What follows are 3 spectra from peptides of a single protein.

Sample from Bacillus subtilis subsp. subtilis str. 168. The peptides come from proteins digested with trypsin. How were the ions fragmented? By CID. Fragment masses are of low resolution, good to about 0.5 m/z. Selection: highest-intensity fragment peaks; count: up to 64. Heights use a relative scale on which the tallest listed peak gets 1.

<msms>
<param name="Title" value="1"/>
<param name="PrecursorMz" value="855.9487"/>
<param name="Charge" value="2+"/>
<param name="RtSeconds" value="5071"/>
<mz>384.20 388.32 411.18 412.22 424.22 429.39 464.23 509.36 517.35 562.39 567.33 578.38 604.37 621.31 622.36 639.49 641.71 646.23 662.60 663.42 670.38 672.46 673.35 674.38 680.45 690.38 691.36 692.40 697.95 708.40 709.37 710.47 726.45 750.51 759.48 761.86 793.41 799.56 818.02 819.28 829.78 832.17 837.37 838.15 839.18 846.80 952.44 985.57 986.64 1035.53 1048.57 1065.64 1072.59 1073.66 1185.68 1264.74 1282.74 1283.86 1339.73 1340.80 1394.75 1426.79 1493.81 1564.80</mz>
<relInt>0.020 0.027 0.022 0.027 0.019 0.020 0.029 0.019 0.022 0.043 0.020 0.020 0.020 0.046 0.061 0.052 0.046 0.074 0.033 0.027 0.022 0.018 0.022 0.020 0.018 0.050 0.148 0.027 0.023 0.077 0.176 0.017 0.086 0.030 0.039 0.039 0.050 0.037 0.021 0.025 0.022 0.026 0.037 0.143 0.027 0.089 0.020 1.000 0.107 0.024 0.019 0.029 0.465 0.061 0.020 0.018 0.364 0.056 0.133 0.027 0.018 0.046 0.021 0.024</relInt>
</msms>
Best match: IGNSGPLSPEIEEAVAK
Confidence: 0.99
Fragment matches: y4 388.32, b5-H2O 411.18, b5-NH3 412.22, b5 429.39, b6-NH3 509.36, y5 517.35, b7-H2O 621.31, b7-NH3 622.36, b7 639.49, y13^2 670.38, b8-H2O 708.40, b8-NH3 709.37, b8-NH3+i 710.47, b8 726.45, y7 759.48, y16^2 799.56, precursor-H2O^2 846.80, b10 952.44, y9 985.57, y9+i 986.64, b11-NH3 1048.57, b11 1065.64, y10 1072.59, y10+i 1073.66, y12-H2O 1264.74, y12 1282.74, y12+i 1283.86, y13 1339.73, y13+i 1340.80, b14 1394.75, y14 1426.79, b15 1493.81, b16 1564.80

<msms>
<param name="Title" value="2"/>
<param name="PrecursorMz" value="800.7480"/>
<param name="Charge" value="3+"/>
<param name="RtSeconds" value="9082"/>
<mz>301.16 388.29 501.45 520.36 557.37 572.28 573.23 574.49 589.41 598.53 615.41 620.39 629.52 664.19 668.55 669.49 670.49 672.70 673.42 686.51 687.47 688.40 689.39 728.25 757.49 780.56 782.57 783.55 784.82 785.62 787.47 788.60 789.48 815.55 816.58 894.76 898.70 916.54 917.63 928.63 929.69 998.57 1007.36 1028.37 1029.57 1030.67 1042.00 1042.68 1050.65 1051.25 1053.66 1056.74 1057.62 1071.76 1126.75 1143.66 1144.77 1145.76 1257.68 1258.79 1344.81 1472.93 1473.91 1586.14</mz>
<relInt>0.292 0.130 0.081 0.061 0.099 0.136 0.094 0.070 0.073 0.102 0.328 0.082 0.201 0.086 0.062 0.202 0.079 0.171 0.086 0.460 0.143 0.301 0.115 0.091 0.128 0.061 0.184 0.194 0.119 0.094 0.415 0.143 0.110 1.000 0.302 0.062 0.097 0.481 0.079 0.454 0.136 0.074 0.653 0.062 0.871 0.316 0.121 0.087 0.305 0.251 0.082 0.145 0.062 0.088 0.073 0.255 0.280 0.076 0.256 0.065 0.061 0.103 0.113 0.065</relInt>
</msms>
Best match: PQFTDVVEIDLSQIEANLSGPK
Confidence: 0.99
Fragment matches: y3 301.16, y4 388.29, y5 501.45, b5-NH3 or y11^2 572.28, b5 589.41, y6 615.41, b11^2 629.52, b12-H2O^2 664.19, y7-H2O 668.55, y7-NH3 669.49, y7-NH3+i 670.49, y7 or y13^2 686.51, b6 688.40, b6+i 689.39, b7 787.47, b7+i 788.60, y8 815.55, y8+i 816.58, b8 916.54, b8+i 917.63, y9 928.63, y9+i 929.69, b18^2 1007.36, b9 1029.57, b9+i 1030.67, b19^2 1050.65, y10 1056.74, y10+i 1057.62, y11 1143.66, b10 1144.77, b10+i 1145.76, b11 1257.68, b11+i 1258.79, b12 1344.81, b13 1472.93, b13+i 1473.91

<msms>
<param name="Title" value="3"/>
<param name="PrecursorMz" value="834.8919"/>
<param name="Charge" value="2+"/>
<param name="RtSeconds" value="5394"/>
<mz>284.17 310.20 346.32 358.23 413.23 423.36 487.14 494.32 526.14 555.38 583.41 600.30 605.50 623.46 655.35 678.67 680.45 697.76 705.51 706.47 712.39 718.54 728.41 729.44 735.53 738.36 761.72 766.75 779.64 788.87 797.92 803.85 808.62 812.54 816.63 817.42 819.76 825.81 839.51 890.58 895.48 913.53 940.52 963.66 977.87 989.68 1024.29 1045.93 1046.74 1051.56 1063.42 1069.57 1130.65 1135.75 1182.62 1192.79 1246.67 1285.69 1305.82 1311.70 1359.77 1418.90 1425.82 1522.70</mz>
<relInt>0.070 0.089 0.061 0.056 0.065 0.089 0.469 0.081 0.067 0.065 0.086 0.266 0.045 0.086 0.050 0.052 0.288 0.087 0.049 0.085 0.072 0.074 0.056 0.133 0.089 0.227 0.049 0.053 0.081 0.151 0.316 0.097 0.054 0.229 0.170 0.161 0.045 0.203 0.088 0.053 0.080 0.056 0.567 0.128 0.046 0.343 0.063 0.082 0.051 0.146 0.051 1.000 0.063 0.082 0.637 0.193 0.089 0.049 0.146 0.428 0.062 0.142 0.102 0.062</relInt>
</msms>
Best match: (cam)-WNEIETTDEALYK
Confidence: 0.85
Fragment matches: y2 310.20, b2 358.23, y3 423.36, b3 487.14, y4 494.32, b4-NH3 583.41, b4 600.30, y5-H2O 605.50, y5 623.46, b5-NH3 712.39, b5 729.44, y6 738.36, precursor-H2O^2 825.81, y7 839.51, b7-H2O 913.53, y8 940.52, y9-H2O 1051.56, y9 1069.57, y10 1182.62, b10 1246.67, y11 1311.70, b11 1359.77, y12 1425.82, b12 1522.70

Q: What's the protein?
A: Aconitate hydratase A (citB, P09339).

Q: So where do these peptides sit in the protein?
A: PQFTDVVEIDLSQIEANLSGPK (365-386), IGNSGPLSPEIEEAVAK (520-536), WNEIETTDEALYK (636-648).

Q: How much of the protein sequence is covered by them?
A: Of the 909 residues in the protein, the peptides cover 52, or 6%.